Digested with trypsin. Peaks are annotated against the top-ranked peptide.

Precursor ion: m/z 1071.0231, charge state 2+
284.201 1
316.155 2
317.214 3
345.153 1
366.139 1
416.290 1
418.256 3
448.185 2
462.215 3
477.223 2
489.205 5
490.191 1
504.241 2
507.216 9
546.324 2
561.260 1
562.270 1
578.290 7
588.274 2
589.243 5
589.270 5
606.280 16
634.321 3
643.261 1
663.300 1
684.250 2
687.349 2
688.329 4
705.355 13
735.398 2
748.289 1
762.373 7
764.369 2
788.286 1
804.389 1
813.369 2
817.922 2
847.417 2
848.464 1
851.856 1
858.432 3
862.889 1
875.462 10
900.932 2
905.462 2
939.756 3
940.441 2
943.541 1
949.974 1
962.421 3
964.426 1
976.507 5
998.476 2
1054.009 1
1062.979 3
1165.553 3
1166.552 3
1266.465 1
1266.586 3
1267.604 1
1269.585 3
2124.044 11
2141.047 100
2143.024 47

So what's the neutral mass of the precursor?
Taking the proton mass 1.00728 off the m/z and then multiplying by 2 gives 2140.032 Da.

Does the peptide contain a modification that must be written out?
No, none to report.

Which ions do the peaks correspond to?
317.214 is y(3), 546.324 is y(5), 847.417 is y(8), 1165.553 is y(11), 1266.586 is y(12), 817.922 is y(16)^2, 949.974 is y(18)^2, 507.216 is b(5), 606.280 is b(6), 705.355 is b(7), 762.373 is b(8), 875.462 is b(9), 976.507 is b(10), 998.476 is y(19)-NH3^2, 489.205 is b(5)-H2O, 490.191 is b(5)-NH3, 588.274 is b(6)-H2O, 589.270 is b(6)-NH3, 687.349 is b(7)-H2O, 688.329 is b(7)-NH3, 858.432 is b(9)-NH3, 578.290 is a(6), 2141.047 is p, 1166.552 is y(11) M+1

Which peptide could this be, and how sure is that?
GANTYVVGITGNFDDAQTAVK (0.99)

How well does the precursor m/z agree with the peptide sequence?
The computed m/z is 1071.0291; the error is therefore -5.6 ppm.

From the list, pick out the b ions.
b5, b6, b7, b8, b9 and b10.

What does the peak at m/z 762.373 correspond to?
It is b(8) at m/z 762.373: the first 8 residues (GANTYVVG), charge 1+.

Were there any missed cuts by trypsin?
Zero.